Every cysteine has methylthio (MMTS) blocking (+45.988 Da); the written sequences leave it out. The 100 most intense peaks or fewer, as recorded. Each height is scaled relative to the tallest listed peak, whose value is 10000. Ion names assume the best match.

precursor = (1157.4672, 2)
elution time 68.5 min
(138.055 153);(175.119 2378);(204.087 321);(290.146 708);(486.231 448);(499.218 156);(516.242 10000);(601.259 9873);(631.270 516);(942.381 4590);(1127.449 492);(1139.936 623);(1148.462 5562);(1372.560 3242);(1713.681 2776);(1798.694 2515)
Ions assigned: 175.119 is y(1), 290.146 is y(2), 486.231 is b(4), 499.218 is y(4)-NH3, 516.242 is y(4), 601.259 is b(5), 631.270 is y(5), 942.381 is b(8), 1148.462 is parent-H2O²⁺, 1372.560 is y(11), 1713.681 is y(14), 1798.694 is b(15)
Plausible peptides:
  AREEDPEDHAWSMEDPEDR: 90%
Modifications: none
Formula: C94H136N28O39S
Monoisotopic mass: 2312.9240 Da
Error: -1.8 ppm
Backbone bonds with an ion: 7 of 18
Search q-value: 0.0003
Protein match: Secreted protein (HPBE_LOCUS10653, A0A183FRZ2)
Precursor neutral mass: 2312.920 Da

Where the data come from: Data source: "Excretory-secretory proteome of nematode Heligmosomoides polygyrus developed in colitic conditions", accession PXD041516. The specimen is from Heligmosomoides polygyrus bakeri. Experimental condition: material: excretory-secretory products; time: L4 stage (6 days post infection). The digest was prepared with trypsin. Spectra were acquired on LTQ Orbitrap Elite.